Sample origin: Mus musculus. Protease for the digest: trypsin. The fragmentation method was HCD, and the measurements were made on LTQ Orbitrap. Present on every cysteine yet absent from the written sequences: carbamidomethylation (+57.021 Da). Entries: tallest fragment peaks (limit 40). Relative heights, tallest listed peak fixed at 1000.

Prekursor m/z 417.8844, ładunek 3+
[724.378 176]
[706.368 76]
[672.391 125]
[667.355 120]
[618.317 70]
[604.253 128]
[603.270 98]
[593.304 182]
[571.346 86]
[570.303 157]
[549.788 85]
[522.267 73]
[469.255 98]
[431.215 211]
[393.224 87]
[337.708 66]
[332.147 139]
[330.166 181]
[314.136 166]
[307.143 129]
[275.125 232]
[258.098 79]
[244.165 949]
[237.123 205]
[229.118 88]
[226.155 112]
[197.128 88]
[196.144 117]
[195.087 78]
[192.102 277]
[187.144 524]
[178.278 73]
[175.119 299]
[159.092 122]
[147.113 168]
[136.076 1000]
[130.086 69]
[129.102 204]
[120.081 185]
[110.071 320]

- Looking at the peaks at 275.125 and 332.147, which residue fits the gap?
  Delta = 57.022; match: glycine (G) (residue mass 57.021).

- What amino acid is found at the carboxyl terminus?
  Residue: arginine (R).

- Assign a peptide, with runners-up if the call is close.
  HHGVPGPTFFR
Assignment confidence: very strong
Not ruled out: nothing close

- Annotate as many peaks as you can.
  y1: 175.119
y3: 469.255
y4: 570.303
y5: 667.355
y6: 724.378
b2: 275.125
b3: 332.147
b4: 431.215
y6-H2O: 706.368
b3-H2O: 314.136
H immonium: 110.071
F immonium: 120.081

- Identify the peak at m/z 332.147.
  m/z 332.147, ion b3, the first 3 residues (HHG), charge 1+.

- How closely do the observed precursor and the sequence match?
  The error is +0.4 ppm, given a calculated m/z of 417.8842.

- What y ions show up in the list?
  y1, y3, y4, y5 and y6.